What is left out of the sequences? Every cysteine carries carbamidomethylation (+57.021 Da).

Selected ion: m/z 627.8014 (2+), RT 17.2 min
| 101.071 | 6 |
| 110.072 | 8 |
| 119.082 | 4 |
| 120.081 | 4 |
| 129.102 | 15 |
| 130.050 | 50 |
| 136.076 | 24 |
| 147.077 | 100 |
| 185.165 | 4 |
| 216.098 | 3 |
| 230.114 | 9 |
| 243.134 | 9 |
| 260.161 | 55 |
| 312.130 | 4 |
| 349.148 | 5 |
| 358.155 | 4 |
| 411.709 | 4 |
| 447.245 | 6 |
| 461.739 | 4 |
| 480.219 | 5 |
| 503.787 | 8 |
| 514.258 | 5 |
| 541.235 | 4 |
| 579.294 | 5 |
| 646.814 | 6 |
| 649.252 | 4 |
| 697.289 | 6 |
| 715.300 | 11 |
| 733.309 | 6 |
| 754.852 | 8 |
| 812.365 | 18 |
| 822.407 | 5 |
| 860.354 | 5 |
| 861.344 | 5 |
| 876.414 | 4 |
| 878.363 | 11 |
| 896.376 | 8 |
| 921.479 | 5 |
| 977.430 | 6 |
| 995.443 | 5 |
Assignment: TQGGSQSSYVLQ
Posterior probability: 0.90
Mods: none
Calculated mass: 1253.5888 Da
Share of listed intensity explained: 68%
Bonds covered: 5 of 11
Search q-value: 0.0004
Protein's organism: Homo sapiens
Measured neutral mass: 1253.588 Da
Peak annotations: 147.077: y1; 260.161: y2; 230.114: b2; 733.309: b8; 896.376: b9; 995.443: b10; 130.050: y1-NH3; 243.134: y2-NH3; 541.235: b6-H2O; 715.300: b8-H2O; 878.363: b9-H2O; 977.430: b10-H2O; 216.098: int(SQ); 101.071: Q immonium; 136.076: Y immonium

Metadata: Material from Homo sapiens was analysed. Digested with trypsin. The data come from Orbitrap Fusion Lumos.